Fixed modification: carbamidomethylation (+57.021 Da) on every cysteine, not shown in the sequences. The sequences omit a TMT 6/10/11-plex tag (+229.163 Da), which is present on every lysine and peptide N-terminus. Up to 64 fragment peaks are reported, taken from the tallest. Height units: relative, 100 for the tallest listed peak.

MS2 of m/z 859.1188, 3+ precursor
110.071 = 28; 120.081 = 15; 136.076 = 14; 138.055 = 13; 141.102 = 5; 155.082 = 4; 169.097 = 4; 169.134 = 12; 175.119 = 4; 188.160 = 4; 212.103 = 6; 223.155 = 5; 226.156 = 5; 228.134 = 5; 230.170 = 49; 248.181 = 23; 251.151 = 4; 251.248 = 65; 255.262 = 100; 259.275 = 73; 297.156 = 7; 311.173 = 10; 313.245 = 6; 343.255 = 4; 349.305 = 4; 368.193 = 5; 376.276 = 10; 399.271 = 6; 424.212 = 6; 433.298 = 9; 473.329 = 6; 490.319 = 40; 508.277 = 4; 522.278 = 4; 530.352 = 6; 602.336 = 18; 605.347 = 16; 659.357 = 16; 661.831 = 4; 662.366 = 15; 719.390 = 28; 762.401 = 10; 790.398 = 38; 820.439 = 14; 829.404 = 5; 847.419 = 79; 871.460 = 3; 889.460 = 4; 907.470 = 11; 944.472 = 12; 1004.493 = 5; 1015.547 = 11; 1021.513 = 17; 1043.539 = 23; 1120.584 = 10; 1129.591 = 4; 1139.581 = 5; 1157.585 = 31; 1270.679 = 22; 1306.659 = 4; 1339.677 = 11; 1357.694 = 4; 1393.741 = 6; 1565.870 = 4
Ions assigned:
y1 376.28
y2 433.30
y3 490.32
b1 343.26
b4 602.34
b5 659.36
b6 790.40
b7 847.42
b8 944.47
b9 1043.54
b10 1157.59
b11 1270.68
b12 1357.69
y8-NH3 889.46
b7-H2O 829.40
b10-H2O 1139.58
a6 762.40
a9 1015.55
a10 1129.59
internal PVN 311.17
internal GPVN 368.19
intact tag 230.17
Peptide: LSGDGMGPVNISVVNSTGGNGGK, 99%
Modifications: only the fixed ones | Chemical formula: C102[13C]8H185N29[15N]2O37S | Calculated monoisotopic mass: 2574.3477 Da | Error: -5.1 ppm | Explained intensity: 41% | Backbone bonds with an ion: 13 of 22 | Taxon: Mus musculus | Neutral mass: 2574.335 Da

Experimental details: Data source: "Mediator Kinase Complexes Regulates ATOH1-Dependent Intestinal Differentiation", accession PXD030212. Organism: Mus musculus. Organoids lysed in NTEN buffer with protease/phosphatase inhibitors; immunoprecipitation with MED1, MED12, ARID1A or IgG on Protein A/G Dynabeads; TMT isobaric labelling; MS2 acquisition on Orbitrap Exploris 480. The sample was digested using trypsin. MS used: Orbitrap Exploris 480.